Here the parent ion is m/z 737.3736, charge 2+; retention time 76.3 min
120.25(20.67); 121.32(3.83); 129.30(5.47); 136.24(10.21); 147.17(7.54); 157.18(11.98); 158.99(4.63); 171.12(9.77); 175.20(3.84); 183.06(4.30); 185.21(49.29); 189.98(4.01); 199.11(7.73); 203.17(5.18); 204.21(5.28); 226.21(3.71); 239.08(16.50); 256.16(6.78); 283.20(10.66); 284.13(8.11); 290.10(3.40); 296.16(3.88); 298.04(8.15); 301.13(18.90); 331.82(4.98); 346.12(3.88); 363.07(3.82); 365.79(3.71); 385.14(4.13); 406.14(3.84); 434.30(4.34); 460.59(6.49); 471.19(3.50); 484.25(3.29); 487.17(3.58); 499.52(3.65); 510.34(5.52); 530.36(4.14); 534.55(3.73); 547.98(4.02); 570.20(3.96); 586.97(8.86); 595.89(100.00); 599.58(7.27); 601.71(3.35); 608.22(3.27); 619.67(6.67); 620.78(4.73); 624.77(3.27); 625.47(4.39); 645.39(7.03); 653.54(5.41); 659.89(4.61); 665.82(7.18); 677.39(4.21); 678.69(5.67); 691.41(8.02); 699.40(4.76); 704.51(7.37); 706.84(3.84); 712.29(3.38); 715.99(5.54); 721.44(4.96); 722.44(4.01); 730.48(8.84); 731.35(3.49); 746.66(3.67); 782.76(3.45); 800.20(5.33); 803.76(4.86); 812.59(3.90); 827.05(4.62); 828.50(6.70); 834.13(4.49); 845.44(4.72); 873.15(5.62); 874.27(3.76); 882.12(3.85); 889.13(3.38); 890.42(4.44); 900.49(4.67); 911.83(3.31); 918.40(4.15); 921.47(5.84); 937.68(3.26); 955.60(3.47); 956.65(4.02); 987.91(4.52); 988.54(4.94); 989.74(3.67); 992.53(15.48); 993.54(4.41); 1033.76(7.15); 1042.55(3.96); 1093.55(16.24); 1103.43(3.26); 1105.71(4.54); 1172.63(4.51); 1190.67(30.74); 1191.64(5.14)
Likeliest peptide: LAVPTFDWNEPGK
Conf.: 99%
Also possible: none in contention
Mods: none
Chemical formula: C69H100N16O20
Intensity explained: 44%
Bonds covered: 9 of 12
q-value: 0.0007
Precursor neutral mass: 1472.733 Da
Assignments: immonium F 120.25; y1 147.17; a2 157.18; b2 185.21; y2 204.21; y3-H2O 283.20; y3 301.13; y10-H2O++ 586.97; y10++ 595.89; y6 730.48; y6 iso1 731.35; y7 845.44; y8 992.53; y8 iso1 993.54; y9 1093.55; y10-H2O 1172.63; y10 1190.67; y10 iso1 1191.64

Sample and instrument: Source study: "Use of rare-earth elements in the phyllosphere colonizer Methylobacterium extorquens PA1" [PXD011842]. The biological material was derived from Methylorubrum extorquens PA1. Sample conditions: strain: PA1; material: bacterial cells. The protease used was trypsin. The measurements used Orbitrap Fusion as the mass spectrometer and HCD for fragmentation. The fragment scans are low resolution (about ±0.5 m/z).